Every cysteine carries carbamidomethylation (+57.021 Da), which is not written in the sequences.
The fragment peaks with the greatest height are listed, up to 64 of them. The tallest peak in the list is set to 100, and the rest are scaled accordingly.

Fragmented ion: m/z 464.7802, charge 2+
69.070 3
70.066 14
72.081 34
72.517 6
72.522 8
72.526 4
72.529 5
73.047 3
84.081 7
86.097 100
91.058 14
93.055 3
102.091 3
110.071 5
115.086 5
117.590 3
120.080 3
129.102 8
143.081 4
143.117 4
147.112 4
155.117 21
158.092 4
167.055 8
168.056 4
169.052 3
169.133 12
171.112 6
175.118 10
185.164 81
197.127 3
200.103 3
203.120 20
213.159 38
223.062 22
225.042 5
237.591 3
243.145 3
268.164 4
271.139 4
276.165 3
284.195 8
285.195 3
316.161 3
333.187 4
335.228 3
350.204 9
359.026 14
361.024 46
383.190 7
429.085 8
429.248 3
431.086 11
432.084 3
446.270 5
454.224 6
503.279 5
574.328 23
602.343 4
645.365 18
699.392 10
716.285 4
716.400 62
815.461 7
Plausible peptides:
1) IVAAGALSAR, 99%
Modified residues: none
Molecular formula: C40H73N13O12
Calculated monoisotopic mass: 927.5502 Da
Intensity explained: 56%
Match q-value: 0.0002
Protein: Tetratricopeptide repeat protein (NITMOv2_1818, A0A0K2GBB6)
Species: Nitrospira moscoviensis
What each peak is:
69.070 3 unassigned
70.066 14 unassigned
72.081 34 imm. V
72.517 6 unassigned
72.522 8 unassigned
72.526 4 unassigned
72.529 5 unassigned
73.047 3 unassigned
84.081 7 unassigned
86.097 100 imm. L/I
91.058 14 unassigned
93.055 3 unassigned
102.091 3 unassigned
110.071 5 unassigned
115.086 5 AA-CO internal
117.590 3 unassigned
120.080 3 unassigned
129.102 8 unassigned
143.081 4 AA internal
143.117 4 VA-CO internal
147.112 4 unassigned
155.117 21 unassigned
158.092 4 y1-NH3+
167.055 8 unassigned
168.056 4 unassigned
169.052 3 unassigned
169.133 12 unassigned
171.112 6 VA internal
175.118 10 y1+
185.164 81 a2+
197.127 3 unassigned
200.103 3 AAG internal
203.120 20 unassigned
213.159 38 b2+
223.062 22 unassigned
225.042 5 unassigned
237.591 3 unassigned
243.145 3 unassigned
268.164 4 unassigned
271.139 4 AAGA internal
276.165 3 unassigned
284.195 8 b3+
285.195 3 unassigned
316.161 3 y3-NH3+
333.187 4 y3+
335.228 3 unassigned
350.204 9 unassigned
359.026 14 unassigned
361.024 46 unassigned
383.190 7 unassigned
429.085 8 unassigned
429.248 3 y4-NH3+
431.086 11 unassigned
432.084 3 unassigned
446.270 5 y4+
454.224 6 unassigned
503.279 5 unassigned
574.328 23 y6+
602.343 4 unassigned
645.365 18 y7+
699.392 10 unassigned
716.285 4 unassigned
716.400 62 y8+
815.461 7 y9+

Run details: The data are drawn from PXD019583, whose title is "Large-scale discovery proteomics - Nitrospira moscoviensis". Origin (species): Nitrospira moscoviensis. The sample: run type: fraction series; strain: M-1; genome: NZ_CP011801.1; material: cells; medium: NOB mineral salts medium with nitrite; setting: membrane bioreactor, steady state; extract: soluble protein fraction, high pH reversed-phase fractionated; fraction: high pH fraction 5. The protease used was trypsin. Data were collected on Q Exactive.